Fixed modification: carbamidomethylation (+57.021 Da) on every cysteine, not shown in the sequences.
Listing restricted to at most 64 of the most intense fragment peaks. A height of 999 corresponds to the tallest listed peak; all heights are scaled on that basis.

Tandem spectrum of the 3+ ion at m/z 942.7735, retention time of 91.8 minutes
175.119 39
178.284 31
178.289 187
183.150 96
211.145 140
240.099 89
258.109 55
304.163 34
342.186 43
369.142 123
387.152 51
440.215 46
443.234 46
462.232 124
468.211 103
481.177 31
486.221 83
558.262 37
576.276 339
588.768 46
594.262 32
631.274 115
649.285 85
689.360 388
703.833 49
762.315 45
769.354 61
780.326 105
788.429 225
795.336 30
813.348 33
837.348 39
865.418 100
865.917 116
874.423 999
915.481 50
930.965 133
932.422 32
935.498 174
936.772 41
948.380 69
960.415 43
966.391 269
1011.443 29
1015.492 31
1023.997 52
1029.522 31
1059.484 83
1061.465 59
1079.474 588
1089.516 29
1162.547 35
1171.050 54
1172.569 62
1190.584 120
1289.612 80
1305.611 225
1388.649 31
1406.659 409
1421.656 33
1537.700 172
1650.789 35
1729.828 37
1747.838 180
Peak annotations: 175.119 -> y1 +R; 304.163 -> y2 +E; 462.232 -> y4 +GT; 576.276 -> y5 +N; 689.360 -> y6 +I; 788.429 -> y7 +V; 935.498 -> y8 +F; 1190.584 -> y11 +N(-nh3)GT; 1305.611 -> y12 +D; 1406.659 -> y13 +T; 703.833 -> y13^2; 1537.700 -> y14 +M; 769.354 -> y14^2; 1650.789 -> y15 +L; 1747.838 -> y16 +P; 874.423 -> y16^2; 930.965 -> y17^2 +I; 1023.997 -> y19^2 +GE; 1089.516 -> y20^2 +M; 1171.050 -> y21^2 +Y; 258.109 -> b2 +EQ; 387.152 -> b3 +E; 486.221 -> b4 +V; 649.285 -> b5 +Y; 780.326 -> b6 +M; 837.348 -> b7 +G; 966.391 -> b8 +E; 1079.474 -> b9 +I; 1289.612 -> b11 +PL; 558.262 -> y5-H2O; 1172.569 -> y11-H2O; 1388.649 -> y13-H2O; 1729.828 -> y16-H2O; 865.418 -> y16-H2O^2; 865.917 -> y16-NH3^2; 1015.492 -> y19-NH3^2; 240.099 -> b2-H2O; 369.142 -> b3-H2O; 468.211 -> b4-H2O; 631.274 -> b5-H2O; 762.315 -> b6-H2O; 948.380 -> b8-H2O; 1061.465 -> b9-H2O; 936.772 -> prec-H2O^3; 183.150 -> IP-CO internal; 211.145 -> IP internal; 342.186 -> PLM internal; 443.234 -> PLMT internal; 481.177 -> YMGE internal
ID: EQEVYMGEIPLMTDN(-nh3)GTFVINGTER [70%]
Observed mass: 2825.299 Da

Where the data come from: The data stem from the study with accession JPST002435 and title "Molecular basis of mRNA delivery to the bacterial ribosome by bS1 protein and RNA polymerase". Sample organism: Escherichia coli. Sample details: fraction: peptide SEC fraction 8. Enzyme used for proteolysis: trypsin. Measured on Orbitrap Fusion Lumos (HCD).